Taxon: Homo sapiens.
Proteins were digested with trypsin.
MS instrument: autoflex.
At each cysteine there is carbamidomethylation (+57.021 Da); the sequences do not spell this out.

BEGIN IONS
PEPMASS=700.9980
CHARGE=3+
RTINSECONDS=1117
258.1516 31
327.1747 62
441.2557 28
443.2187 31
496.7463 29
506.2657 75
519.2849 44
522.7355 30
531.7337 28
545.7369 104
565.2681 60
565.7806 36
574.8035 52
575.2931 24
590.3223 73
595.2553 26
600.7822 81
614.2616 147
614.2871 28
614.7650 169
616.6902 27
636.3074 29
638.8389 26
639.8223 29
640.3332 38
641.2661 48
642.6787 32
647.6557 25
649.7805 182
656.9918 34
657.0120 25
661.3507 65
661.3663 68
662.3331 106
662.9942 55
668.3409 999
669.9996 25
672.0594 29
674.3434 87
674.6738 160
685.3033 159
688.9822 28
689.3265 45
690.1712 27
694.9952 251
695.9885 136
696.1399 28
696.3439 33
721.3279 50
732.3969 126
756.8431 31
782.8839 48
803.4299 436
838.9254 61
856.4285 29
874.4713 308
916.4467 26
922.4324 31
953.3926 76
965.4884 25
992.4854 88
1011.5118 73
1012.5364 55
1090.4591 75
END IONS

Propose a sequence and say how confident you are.
RTS(ph)LGTEQHHAAAAASVASR
Confidence: fairly confident
Other candidates: RT(ph)SLGTEQHHAAAAASVASR, doubtful
Too few site-determining ions to place the modification firmly.

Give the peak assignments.
258.1516 (b2), 327.1747 (b3-H3PO4), 496.7463 (b9-H3PO4++), 506.2657 (y11++), 519.2849 (y5), 545.7369 (b9++), 565.2681 (b10-H3PO4++), 565.7806 (y12-H2O++), 574.8035 (y12++), 590.3223 (y6), 595.2553 (b5), 600.7822 (b11-H3PO4++), 614.2616 (b10++), 614.7650 (b10++ isotope), 636.3074 (b12-H3PO4++), 641.2661 (b11-NH3++), 649.7805 (b11++), 661.3663 (y7), 668.3409 (precursor-H3PO4+++), 685.3033 (b12++), 694.9952 (precursor-H2O+++), 732.3969 (y8), 803.4299 (y9), 838.9254 (y17++), 874.4713 (y10), 922.4324 (y18++), 953.3926 (b8), 992.4854 (b9-H3PO4), 1011.5118 (y11), 1090.4591 (b9)

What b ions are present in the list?
b2, b5, b8, b9, b10, b11 and b12.

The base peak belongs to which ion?
It is precursor-H3PO4+++ at m/z 668.3409: the whole peptide after loss of phosphoric acid.

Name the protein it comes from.
Prostaglandin E2 receptor EP4 subtype (PTGER4, P35408), residues 220 to 239.

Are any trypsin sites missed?
The chain stayed uncut after R1, which makes 1.